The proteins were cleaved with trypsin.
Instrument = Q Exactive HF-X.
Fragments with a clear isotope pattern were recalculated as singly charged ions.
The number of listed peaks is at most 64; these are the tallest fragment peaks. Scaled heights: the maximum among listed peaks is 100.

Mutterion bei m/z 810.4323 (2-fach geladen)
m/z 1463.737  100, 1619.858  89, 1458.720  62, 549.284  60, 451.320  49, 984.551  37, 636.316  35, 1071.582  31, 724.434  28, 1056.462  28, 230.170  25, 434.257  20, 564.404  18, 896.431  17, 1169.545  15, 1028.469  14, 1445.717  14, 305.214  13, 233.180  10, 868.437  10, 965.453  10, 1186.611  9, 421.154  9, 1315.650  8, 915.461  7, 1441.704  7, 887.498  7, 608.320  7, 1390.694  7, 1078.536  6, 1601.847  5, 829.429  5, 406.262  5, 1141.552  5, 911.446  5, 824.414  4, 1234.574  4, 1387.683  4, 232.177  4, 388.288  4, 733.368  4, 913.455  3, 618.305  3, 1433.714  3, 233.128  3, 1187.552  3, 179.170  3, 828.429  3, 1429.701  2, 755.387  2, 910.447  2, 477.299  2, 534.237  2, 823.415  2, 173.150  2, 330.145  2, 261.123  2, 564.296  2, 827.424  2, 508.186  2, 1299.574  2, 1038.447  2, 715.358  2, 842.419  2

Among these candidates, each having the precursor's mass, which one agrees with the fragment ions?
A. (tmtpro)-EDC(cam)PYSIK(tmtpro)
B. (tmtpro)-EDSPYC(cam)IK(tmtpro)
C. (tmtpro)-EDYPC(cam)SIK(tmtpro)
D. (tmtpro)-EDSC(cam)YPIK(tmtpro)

B
The b and y ion matches total 8 for A, 14 for B, 8 for C and 10 for D.

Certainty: 99%
Matched peaks: 233.128 -> internal PY-CO, 261.123 -> internal PY, 305.214 -> whole tag, 406.262 -> a1, 421.154 -> internal PYC(cam), 434.257 -> b1, 451.320 -> y1, 508.186 -> internal SPYC(cam), 534.237 -> internal PYC(cam)I, 549.284 -> b2, 564.404 -> y2, 608.320 -> a3, 618.305 -> b3-H2O, 636.316 -> b3, 715.358 -> b4-H2O, 724.434 -> y3, 733.368 -> b4, 868.437 -> a5, 887.498 -> y4, 896.431 -> b5, 984.551 -> y5, 1028.469 -> a6, 1038.447 -> b6-H2O, 1056.462 -> b6, 1071.582 -> y6, 1141.552 -> a7, 1169.545 -> b7, 1186.611 -> y7, 1619.858 -> prec